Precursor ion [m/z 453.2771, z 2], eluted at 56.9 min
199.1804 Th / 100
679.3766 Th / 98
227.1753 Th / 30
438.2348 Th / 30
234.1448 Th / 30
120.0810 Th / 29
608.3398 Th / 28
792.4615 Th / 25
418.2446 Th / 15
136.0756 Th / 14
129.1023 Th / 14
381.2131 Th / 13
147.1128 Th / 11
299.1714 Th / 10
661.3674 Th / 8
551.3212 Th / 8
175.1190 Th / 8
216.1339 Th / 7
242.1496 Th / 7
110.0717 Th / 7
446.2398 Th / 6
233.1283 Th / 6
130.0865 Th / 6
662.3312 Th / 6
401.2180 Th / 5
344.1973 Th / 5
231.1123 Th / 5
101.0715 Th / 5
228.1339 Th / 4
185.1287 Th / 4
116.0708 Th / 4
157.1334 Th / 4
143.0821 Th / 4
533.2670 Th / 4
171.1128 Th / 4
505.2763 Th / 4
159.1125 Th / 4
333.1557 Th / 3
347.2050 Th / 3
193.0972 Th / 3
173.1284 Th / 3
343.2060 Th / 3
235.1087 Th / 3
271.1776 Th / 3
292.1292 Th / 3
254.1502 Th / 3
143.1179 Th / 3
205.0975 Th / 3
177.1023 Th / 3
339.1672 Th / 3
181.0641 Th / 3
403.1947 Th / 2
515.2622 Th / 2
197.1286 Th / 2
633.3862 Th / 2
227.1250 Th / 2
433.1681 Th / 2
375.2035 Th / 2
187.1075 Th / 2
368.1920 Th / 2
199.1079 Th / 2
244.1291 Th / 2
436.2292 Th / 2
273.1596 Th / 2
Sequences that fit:
1) ILAGLGFSK (firm)
Molecular formula: C43H72N10O11; Calculated mass: 904.5382 Da; Error: +1.6 ppm; Explained intensity: 76%; Backbone bonds with an ion: 8 of 8; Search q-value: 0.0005; Source protein: ATP-binding cassette sub-family F member 1 (Dmel\CG1703, Q9VYW4); Species: Drosophila melanogaster; Neutral mass: 904.540 Da; Order not shown by the fragments: none
Marked peaks:
a2	199.1804
y7	679.3766
b2	227.1753
y4	438.2348
y2	234.1448
imm F	120.0810
y6	608.3398
y8	792.4615
y1-H2O	129.1023
y3	381.2131
y1	147.1128
internal-AGLG	299.1714
y7-H2O	661.3674
y5	551.3212
y2-H2O	216.1339
internal-LAG	242.1496
y1-NH3	130.0865
internal-GLG	228.1339
internal-LA	185.1287
internal-LA-CO	157.1334
internal-GL	171.1128
internal-FS	235.1087
internal-GFS	292.1292
internal-GL-CO	143.1179
internal-GF	205.0975
internal-GF-CO	177.1023
internal-GLGF	375.2035

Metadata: Sample: Drosophila melanogaster. Enzyme used for proteolysis: trypsin. For these measurements the instrument was Q Exactive and fragmentation was done by HCD.